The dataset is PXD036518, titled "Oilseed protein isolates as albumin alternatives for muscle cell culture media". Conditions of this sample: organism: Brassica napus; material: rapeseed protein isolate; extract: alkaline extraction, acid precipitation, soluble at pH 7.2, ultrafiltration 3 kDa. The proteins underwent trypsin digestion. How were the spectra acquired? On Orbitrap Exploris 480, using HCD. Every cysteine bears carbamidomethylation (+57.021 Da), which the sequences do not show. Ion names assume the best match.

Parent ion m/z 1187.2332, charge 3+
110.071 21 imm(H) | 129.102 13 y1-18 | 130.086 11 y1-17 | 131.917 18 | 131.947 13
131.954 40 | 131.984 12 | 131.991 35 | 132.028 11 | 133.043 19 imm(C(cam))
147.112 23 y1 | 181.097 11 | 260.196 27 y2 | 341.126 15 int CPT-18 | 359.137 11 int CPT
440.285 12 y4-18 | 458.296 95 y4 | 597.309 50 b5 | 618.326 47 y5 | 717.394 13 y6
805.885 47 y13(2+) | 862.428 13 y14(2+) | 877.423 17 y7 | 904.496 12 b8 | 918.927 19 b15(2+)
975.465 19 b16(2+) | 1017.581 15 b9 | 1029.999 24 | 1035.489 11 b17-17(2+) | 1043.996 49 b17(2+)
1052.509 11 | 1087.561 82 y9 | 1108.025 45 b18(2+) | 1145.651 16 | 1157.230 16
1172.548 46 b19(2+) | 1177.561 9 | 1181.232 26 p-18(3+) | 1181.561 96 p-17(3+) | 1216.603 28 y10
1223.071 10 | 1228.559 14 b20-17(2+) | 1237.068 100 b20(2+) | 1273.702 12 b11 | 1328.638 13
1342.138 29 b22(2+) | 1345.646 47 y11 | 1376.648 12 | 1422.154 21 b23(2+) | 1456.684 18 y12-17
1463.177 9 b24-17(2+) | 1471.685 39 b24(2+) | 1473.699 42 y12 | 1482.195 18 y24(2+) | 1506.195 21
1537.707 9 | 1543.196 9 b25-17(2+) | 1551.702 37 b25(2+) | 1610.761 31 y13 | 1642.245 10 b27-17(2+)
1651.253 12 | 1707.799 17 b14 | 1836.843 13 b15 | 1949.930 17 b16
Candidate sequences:
1. SPQQRPPLLQQCCNELHQEEPLCVCPTLK - 99%
Chemical formula: C149H243N45O48S4; Bonds covered: 17 of 28; Neutral mass: 3558.678 Da; Order taken from the database: S1-R5, P6-L8, C12-N14, P21-L22, P26-T27